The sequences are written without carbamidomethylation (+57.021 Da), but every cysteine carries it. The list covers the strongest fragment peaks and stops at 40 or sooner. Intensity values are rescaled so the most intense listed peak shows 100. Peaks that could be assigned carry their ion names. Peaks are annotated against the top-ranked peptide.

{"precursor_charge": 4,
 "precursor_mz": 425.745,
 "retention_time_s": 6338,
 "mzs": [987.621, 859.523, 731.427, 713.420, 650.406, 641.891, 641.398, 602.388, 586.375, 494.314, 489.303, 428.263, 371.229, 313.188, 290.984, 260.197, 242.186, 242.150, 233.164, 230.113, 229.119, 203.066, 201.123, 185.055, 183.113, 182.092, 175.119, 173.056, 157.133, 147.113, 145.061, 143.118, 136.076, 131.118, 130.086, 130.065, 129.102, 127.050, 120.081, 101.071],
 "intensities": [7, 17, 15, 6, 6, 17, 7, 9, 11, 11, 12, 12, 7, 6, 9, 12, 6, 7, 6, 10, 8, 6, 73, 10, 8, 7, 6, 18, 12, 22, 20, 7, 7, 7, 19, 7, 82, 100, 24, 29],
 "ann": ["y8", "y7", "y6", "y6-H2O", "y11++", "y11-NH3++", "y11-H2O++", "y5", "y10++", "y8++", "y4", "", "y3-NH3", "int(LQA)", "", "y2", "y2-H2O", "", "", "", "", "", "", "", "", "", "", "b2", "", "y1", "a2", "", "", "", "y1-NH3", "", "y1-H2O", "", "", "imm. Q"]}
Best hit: GDDLQAIKKELTQIK
Reliability: 99%
Molecular formula: C74H130N20O25 | Cleavages seen: 10 of 14 | Residues whose order the peaks leave open: G1-D2, D3-L4, A6-I7, T12-Q13

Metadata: The sample comes from Homo sapiens. Conditions of this sample: material: peripheral blood mononuclear cells; treatment: untreated control; extract: nuclear proteins; method: Q Exactive LC-MS/MS. Peptides were generated by digestion with trypsin. Which fragmentation method? HCD.